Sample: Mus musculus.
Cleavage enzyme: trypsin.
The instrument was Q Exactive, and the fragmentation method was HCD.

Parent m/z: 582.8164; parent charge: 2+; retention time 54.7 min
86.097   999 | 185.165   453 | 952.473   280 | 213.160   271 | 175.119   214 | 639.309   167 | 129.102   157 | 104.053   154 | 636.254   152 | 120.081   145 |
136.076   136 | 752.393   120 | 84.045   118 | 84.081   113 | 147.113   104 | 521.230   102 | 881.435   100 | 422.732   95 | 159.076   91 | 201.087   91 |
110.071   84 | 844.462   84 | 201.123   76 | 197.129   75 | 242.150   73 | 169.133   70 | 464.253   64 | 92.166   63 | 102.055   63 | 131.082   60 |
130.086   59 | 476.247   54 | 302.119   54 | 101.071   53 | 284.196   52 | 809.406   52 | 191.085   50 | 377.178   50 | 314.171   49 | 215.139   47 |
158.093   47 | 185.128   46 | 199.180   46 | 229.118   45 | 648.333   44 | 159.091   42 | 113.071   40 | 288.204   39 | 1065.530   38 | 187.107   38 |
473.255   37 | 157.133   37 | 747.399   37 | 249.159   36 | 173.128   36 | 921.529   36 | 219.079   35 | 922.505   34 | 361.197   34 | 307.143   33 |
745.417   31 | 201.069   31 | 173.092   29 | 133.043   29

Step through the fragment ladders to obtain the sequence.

The precursor at m/z 582.8164 with charge 2+ has a neutral mass of 1163.618 Da.

y ladder as read from the C-terminus, with water plus a proton (19.018) as the base:
y1 175.119: +156.101 = R
y3 377.178: +202.059 = possibly A + M, or D + S (order not shown)
y4 476.247: +99.069 = V
y5 639.309: +163.062 = Y
y6 752.393: +113.084 = L/I
y7 881.435: +129.042 = E
y8 952.473: +71.038 = A
Delta (MH+ - last y): 212.15 = possibly L/I + V (order not shown)

b ions read from the N-terminal end; the starting point is a proton (1.007):
b2 213.160: +212.153 = possibly L/I + V (order not shown)
b3 284.196: +71.036 = A

That gives [gap 212.153]AELYV[gap 202.059]R; these steps do not settle the rest. L = Leu or Ile.

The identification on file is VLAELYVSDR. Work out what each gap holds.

The gap of 212.153 is VL, calculated 212.152.
The gap of 202.059 is SD, calculated 202.059.
The whole peptide comes to 1163.619 Da, against 1163.618 measured.

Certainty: very high
Fragment assignments: 175.119 is y1, 377.178 is y3, 476.247 is y4, 639.309 is y5, 752.393 is y6, 881.435 is y7, 952.473 is y8, 213.160 is b2, 284.196 is b3, 158.093 is y1-NH3, 185.165 is a2, 157.133 is int. LA-CO, 173.092 is int. AE-CO, 185.128 is int. LA, 187.107 is int. VS, 201.087 is int. AE, 314.171 is int. LAE, 84.045 is imm E-H2O, 86.097 is imm L/I, 102.055 is imm E, 136.076 is imm Y